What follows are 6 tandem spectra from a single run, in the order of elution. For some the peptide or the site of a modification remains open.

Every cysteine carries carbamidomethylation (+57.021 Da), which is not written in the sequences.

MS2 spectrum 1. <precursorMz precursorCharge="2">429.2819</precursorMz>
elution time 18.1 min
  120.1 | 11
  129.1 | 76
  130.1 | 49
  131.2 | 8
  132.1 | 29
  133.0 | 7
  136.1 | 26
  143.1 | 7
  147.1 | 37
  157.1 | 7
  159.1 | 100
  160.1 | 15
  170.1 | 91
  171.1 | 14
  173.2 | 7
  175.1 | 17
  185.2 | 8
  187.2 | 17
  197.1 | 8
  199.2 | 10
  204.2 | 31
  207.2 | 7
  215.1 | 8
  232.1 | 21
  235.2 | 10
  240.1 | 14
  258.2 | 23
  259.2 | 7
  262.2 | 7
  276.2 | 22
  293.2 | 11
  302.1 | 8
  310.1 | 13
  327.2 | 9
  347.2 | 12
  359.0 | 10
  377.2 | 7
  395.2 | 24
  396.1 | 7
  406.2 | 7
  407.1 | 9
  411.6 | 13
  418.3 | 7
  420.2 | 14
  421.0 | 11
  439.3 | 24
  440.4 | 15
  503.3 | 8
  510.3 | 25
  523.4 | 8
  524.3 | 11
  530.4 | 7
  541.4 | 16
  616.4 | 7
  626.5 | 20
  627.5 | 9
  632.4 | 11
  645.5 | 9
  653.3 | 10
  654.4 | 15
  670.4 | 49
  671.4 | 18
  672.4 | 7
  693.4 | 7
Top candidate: KLLRAEK - 30%; else KLIRAEK - 30%; else KILRAEK - 30%
Peak annotations (best match):
  120.1 | 11 <?>
  129.1 | 76 <y(1)-18>
  130.1 | 49 <?>
  131.2 | 8 <?>
  132.1 | 29 <?>
  133.0 | 7 <?>
  136.1 | 26 <?>
  143.1 | 7 <?>
  147.1 | 37 <y(1)>
  157.1 | 7 <?>
  159.1 | 100 <?>
  160.1 | 15 <?>
  170.1 | 91 <?>
  171.1 | 14 <?>
  173.2 | 7 <?>
  175.1 | 17 <?>
  185.2 | 8 <?>
  187.2 | 17 <?>
  197.1 | 8 <?>
  199.2 | 10 <?>
  204.2 | 31 <?>
  207.2 | 7 <?>
  215.1 | 8 <?>
  232.1 | 21 <?>
  235.2 | 10 <?>
  240.1 | 14 <?>
  258.2 | 23 <y(2)-18>
  259.2 | 7 <?>
  262.2 | 7 <?>
  276.2 | 22 <y(2)>
  293.2 | 11 <?>
  302.1 | 8 <?>
  310.1 | 13 <?>
  327.2 | 9 <a(3)>
  347.2 | 12 <y(3)>
  359.0 | 10 <?>
  377.2 | 7 <?>
  395.2 | 24 <?>
  396.1 | 7 <?>
  406.2 | 7 <?>
  407.1 | 9 <?>
  411.6 | 13 <?>
  418.3 | 7 <?>
  420.2 | 14 <precursor-18(2+)>
  421.0 | 11 <?>
  439.3 | 24 <?>
  440.4 | 15 <?>
  503.3 | 8 <y(4)>
  510.3 | 25 <?>
  523.4 | 8 <?>
  524.3 | 11 <?>
  530.4 | 7 <?>
  541.4 | 16 <?>
  616.4 | 7 <y(5)>
  626.5 | 20 <?>
  627.5 | 9 <?>
  632.4 | 11 <?>
  645.5 | 9 <?>
  653.3 | 10 <?>
  654.4 | 15 <?>
  670.4 | 49 <?>
  671.4 | 18 <?>
  672.4 | 7 <?>
  693.4 | 7 <b(6)-18>

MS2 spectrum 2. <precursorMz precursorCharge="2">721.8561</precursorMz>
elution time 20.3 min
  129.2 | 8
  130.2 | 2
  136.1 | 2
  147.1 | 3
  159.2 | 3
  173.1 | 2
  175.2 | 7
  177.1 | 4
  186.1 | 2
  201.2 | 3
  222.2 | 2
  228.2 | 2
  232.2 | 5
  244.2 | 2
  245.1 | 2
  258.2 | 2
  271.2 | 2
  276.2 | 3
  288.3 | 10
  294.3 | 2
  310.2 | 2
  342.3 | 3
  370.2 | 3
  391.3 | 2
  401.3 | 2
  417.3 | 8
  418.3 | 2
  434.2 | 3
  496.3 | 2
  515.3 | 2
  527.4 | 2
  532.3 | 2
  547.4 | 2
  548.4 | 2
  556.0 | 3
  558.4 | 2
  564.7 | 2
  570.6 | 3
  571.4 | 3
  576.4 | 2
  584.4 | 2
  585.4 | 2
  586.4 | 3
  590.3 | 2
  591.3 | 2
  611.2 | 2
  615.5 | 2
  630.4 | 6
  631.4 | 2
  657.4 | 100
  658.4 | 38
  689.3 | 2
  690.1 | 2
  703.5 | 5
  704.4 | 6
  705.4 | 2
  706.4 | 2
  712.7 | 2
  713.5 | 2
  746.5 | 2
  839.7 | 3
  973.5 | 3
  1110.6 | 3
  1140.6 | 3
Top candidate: no peptide assigned

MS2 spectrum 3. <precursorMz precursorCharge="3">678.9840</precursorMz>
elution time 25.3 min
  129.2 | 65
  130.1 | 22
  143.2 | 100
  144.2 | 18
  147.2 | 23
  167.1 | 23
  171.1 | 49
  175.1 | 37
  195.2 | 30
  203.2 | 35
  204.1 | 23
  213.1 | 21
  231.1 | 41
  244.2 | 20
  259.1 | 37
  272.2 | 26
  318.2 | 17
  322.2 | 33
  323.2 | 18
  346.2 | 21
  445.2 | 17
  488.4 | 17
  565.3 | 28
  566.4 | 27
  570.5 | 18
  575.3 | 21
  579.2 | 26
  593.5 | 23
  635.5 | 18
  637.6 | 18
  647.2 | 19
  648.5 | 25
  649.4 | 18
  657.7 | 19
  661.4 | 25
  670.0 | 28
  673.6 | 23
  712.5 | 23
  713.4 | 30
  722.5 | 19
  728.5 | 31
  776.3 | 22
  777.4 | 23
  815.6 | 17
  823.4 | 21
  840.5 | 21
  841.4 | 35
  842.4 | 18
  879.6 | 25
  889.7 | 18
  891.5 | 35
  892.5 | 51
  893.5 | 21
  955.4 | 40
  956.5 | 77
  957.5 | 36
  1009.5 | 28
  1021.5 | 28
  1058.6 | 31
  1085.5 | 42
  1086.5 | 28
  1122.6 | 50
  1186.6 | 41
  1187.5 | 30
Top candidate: KEYENFSKGETFSPSER - 80%
Peak annotations:
  129.2 | 65 <?>
  130.1 | 22 <?>
  143.2 | 100 <?>
  144.2 | 18 <?>
  147.2 | 23 <?>
  167.1 | 23 <?>
  171.1 | 49 <?>
  175.1 | 37 <y(1)>
  195.2 | 30 <?>
  203.2 | 35 <?>
  204.1 | 23 <?>
  213.1 | 21 <?>
  231.1 | 41 <?>
  244.2 | 20 <?>
  259.1 | 37 <?>
  272.2 | 26 <?>
  318.2 | 17 <?>
  322.2 | 33 <?>
  323.2 | 18 <?>
  346.2 | 21 <?>
  445.2 | 17 <?>
  488.4 | 17 <y(4)>
  565.3 | 28 <?>
  566.4 | 27 <?>
  570.5 | 18 <?>
  575.3 | 21 <y(5)>
  579.2 | 26 <?>
  593.5 | 23 <y(15)(3+)>
  635.5 | 18 <?>
  637.6 | 18 <?>
  647.2 | 19 <b(5)-17>
  648.5 | 25 <b(11)-18(2+)>
  649.4 | 18 <?>
  657.7 | 19 <b(11)(2+)>
  661.4 | 25 <?>
  670.0 | 28 <?>
  673.6 | 23 <?>
  712.5 | 23 <?>
  713.4 | 30 <?>
  722.5 | 19 <y(6) or b(12)-17(2+)>
  728.5 | 31 <?>
  776.3 | 22 <?>
  777.4 | 23 <?>
  815.6 | 17 <?>
  823.4 | 21 <y(7)>
  840.5 | 21 <?>
  841.4 | 35 <?>
  842.4 | 18 <?>
  879.6 | 25 <?>
  889.7 | 18 <y(15)(2+)>
  891.5 | 35 <?>
  892.5 | 51 <?>
  893.5 | 21 <?>
  955.4 | 40 <?>
  956.5 | 77 <?>
  957.5 | 36 <?>
  1009.5 | 28 <y(9)>
  1021.5 | 28 <?>
  1058.6 | 31 <?>
  1085.5 | 42 <?>
  1086.5 | 28 <?>
  1122.6 | 50 <?>
  1186.6 | 41 <?>
  1187.5 | 30 <?>

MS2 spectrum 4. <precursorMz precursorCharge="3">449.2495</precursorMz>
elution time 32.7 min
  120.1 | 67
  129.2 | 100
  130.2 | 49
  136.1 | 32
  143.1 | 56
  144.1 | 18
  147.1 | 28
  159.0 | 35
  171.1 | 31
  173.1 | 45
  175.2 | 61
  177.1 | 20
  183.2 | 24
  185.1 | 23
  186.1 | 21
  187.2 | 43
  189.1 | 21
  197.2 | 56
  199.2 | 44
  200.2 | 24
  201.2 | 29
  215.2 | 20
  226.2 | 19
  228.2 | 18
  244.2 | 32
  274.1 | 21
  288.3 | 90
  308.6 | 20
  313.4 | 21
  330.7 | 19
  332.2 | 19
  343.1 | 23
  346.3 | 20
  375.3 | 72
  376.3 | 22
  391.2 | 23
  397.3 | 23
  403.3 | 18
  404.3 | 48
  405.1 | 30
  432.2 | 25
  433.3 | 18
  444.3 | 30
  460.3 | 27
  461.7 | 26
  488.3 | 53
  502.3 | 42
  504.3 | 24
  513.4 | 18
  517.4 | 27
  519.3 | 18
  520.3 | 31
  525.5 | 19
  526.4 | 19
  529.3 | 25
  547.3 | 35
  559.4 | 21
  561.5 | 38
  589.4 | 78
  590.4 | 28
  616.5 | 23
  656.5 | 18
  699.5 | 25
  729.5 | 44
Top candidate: DTDKSPLTITVR - 90%
Precursor mass error: +1.3 ppm
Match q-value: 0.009
Peak annotations:
  120.1 | 67 <?>
  129.2 | 100 <?>
  130.2 | 49 <?>
  136.1 | 32 <?>
  143.1 | 56 <?>
  144.1 | 18 <?>
  147.1 | 28 <?>
  159.0 | 35 <?>
  171.1 | 31 <?>
  173.1 | 45 <?>
  175.2 | 61 <y(1)>
  177.1 | 20 <?>
  183.2 | 24 <?>
  185.1 | 23 <?>
  186.1 | 21 <?>
  187.2 | 43 <?>
  189.1 | 21 <a(2)>
  197.2 | 56 <?>
  199.2 | 44 <?>
  200.2 | 24 <?>
  201.2 | 29 <?>
  215.2 | 20 <?>
  226.2 | 19 <?>
  228.2 | 18 <?>
  244.2 | 32 <?>
  274.1 | 21 <b(5)(2+) or y(2)>
  288.3 | 90 <?>
  308.6 | 20 <?>
  313.4 | 21 <?>
  330.7 | 19 <?>
  332.2 | 19 <b(3)>
  343.1 | 23 <?>
  346.3 | 20 <?>
  375.3 | 72 <y(3)>
  376.3 | 22 <y(3) iso1>
  391.2 | 23 <?>
  397.3 | 23 <?>
  403.3 | 18 <?>
  404.3 | 48 <?>
  405.1 | 30 <?>
  432.2 | 25 <?>
  433.3 | 18 <?>
  444.3 | 30 <?>
  460.3 | 27 <b(4)>
  461.7 | 26 <?>
  488.3 | 53 <y(4)>
  502.3 | 42 <?>
  504.3 | 24 <?>
  513.4 | 18 <?>
  517.4 | 27 <?>
  519.3 | 18 <a(5)>
  520.3 | 31 <?>
  525.5 | 19 <?>
  526.4 | 19 <?>
  529.3 | 25 <b(5)-18>
  547.3 | 35 <b(5)>
  559.4 | 21 <?>
  561.5 | 38 <?>
  589.4 | 78 <y(5)>
  590.4 | 28 <y(5) iso1>
  616.5 | 23 <?>
  656.5 | 18 <?>
  699.5 | 25 <?>
  729.5 | 44 <?>

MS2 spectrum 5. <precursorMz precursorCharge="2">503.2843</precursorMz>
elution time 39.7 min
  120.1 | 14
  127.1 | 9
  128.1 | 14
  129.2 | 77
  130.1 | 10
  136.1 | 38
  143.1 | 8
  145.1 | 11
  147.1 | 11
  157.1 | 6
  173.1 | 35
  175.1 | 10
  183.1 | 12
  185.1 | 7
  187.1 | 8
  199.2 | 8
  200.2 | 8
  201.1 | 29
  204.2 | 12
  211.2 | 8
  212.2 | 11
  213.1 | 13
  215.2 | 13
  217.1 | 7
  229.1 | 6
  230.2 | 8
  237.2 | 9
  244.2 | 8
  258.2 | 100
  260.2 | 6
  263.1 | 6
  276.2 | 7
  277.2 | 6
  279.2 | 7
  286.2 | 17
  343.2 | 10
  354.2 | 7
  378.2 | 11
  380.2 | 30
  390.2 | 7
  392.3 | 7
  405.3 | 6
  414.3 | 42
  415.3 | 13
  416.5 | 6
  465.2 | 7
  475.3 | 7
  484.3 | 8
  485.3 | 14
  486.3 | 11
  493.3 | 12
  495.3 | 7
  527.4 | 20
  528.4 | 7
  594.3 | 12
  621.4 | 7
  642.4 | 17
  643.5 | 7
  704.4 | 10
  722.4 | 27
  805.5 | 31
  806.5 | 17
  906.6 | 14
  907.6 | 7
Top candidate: VTYDLPIGK - 99%
Precursor mass error: -0.2 ppm
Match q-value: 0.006
Peak annotations:
  120.1 | 14 <?>
  127.1 | 9 <?>
  128.1 | 14 <?>
  129.2 | 77 <y(1)-18>
  130.1 | 10 <?>
  136.1 | 38 <Imm-Y>
  143.1 | 8 <?>
  145.1 | 11 <?>
  147.1 | 11 <y(1)>
  157.1 | 6 <?>
  173.1 | 35 <a(2)>
  175.1 | 10 <?>
  183.1 | 12 <b(2)-18>
  185.1 | 7 <?>
  187.1 | 8 <y(2)-17>
  199.2 | 8 <?>
  200.2 | 8 <?>
  201.1 | 29 <b(2)>
  204.2 | 12 <y(2)>
  211.2 | 8 <?>
  212.2 | 11 <?>
  213.1 | 13 <?>
  215.2 | 13 <?>
  217.1 | 7 <?>
  229.1 | 6 <?>
  230.2 | 8 <?>
  237.2 | 9 <?>
  244.2 | 8 <?>
  258.2 | 100 <?>
  260.2 | 6 <?>
  263.1 | 6 <?>
  276.2 | 7 <?>
  277.2 | 6 <?>
  279.2 | 7 <?>
  286.2 | 17 <?>
  343.2 | 10 <?>
  354.2 | 7 <?>
  378.2 | 11 <?>
  380.2 | 30 <?>
  390.2 | 7 <?>
  392.3 | 7 <?>
  405.3 | 6 <?>
  414.3 | 42 <y(4)>
  415.3 | 13 <y(4) iso1>
  416.5 | 6 <?>
  465.2 | 7 <?>
  475.3 | 7 <?>
  484.3 | 8 <?>
  485.3 | 14 <?>
  486.3 | 11 <?>
  493.3 | 12 <?>
  495.3 | 7 <?>
  527.4 | 20 <y(5)>
  528.4 | 7 <y(5) iso1>
  594.3 | 12 <?>
  621.4 | 7 <?>
  642.4 | 17 <y(6)>
  643.5 | 7 <y(6) iso1>
  704.4 | 10 <?>
  722.4 | 27 <?>
  805.5 | 31 <y(7)>
  806.5 | 17 <y(7) iso1>
  906.6 | 14 <y(8)>
  907.6 | 7 <y(8) iso1>

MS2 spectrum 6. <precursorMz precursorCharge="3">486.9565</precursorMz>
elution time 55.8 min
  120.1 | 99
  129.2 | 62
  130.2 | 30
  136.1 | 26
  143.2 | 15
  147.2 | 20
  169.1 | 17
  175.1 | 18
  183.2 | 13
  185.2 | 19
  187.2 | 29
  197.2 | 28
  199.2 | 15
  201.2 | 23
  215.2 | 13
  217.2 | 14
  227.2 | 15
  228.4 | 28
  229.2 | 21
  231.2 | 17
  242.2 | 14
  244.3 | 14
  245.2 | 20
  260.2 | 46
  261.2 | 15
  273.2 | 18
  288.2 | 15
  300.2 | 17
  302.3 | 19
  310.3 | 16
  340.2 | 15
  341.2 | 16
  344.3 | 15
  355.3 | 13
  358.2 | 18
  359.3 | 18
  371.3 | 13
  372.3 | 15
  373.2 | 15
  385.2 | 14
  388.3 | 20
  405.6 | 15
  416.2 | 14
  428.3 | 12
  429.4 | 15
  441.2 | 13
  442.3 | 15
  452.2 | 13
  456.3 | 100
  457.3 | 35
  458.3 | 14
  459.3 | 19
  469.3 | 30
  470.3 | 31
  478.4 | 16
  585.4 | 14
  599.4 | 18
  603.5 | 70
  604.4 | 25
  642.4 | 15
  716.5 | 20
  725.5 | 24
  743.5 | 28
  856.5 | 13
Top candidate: VKIDGETLFPVLK - 98%
Precursor mass error: -1.2 ppm
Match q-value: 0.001
Peak annotations:
  120.1 | 99 <Imm-F>
  129.2 | 62 <y(1)-18>
  130.2 | 30 <?>
  136.1 | 26 <?>
  143.2 | 15 <?>
  147.2 | 20 <y(1)>
  169.1 | 17 <?>
  175.1 | 18 <?>
  183.2 | 13 <?>
  185.2 | 19 <?>
  187.2 | 29 <?>
  197.2 | 28 <?>
  199.2 | 15 <?>
  201.2 | 23 <?>
  215.2 | 13 <?>
  217.2 | 14 <?>
  227.2 | 15 <?>
  228.4 | 28 <?>
  229.2 | 21 <?>
  231.2 | 17 <?>
  242.2 | 14 <y(2)-18>
  244.3 | 14 <?>
  245.2 | 20 <?>
  260.2 | 46 <y(2)>
  261.2 | 15 <?>
  273.2 | 18 <?>
  288.2 | 15 <?>
  300.2 | 17 <?>
  302.3 | 19 <y(5)(2+)>
  310.3 | 16 <?>
  340.2 | 15 <?>
  341.2 | 16 <b(3) or y(3)-18>
  344.3 | 15 <?>
  355.3 | 13 <?>
  358.2 | 18 <?>
  359.3 | 18 <?>
  371.3 | 13 <?>
  372.3 | 15 <b(7)(2+)>
  373.2 | 15 <?>
  385.2 | 14 <?>
  388.3 | 20 <?>
  405.6 | 15 <?>
  416.2 | 14 <?>
  428.3 | 12 <?>
  429.4 | 15 <?>
  441.2 | 13 <?>
  442.3 | 15 <?>
  452.2 | 13 <?>
  456.3 | 100 <y(4) or b(4)>
  457.3 | 35 <?>
  458.3 | 14 <?>
  459.3 | 19 <?>
  469.3 | 30 <?>
  470.3 | 31 <?>
  478.4 | 16 <?>
  585.4 | 14 <y(5)-18>
  599.4 | 18 <?>
  603.5 | 70 <y(5)>
  604.4 | 25 <y(5) iso1>
  642.4 | 15 <b(6)>
  716.5 | 20 <y(6)>
  725.5 | 24 <b(7)-18>
  743.5 | 28 <b(7)>
  856.5 | 13 <b(8)>

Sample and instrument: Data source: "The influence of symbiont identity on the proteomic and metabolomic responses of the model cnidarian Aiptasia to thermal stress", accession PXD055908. Taxonomy: Exaiptasia diaphana. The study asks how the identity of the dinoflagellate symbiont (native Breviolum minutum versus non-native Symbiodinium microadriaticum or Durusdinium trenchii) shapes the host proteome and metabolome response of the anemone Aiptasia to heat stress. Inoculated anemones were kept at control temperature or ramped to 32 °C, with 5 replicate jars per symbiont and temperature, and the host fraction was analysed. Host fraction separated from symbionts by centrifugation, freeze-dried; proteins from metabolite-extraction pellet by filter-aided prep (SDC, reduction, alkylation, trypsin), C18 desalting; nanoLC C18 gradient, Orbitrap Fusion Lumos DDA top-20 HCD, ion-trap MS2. Recorded for this sample: material: host tissue fraction (symbionts removed). Digest: trypsin. Instrument = Orbitrap Fusion Lumos; fragmentation = HCD. Fragment m/z values are accurate only to about 0.5.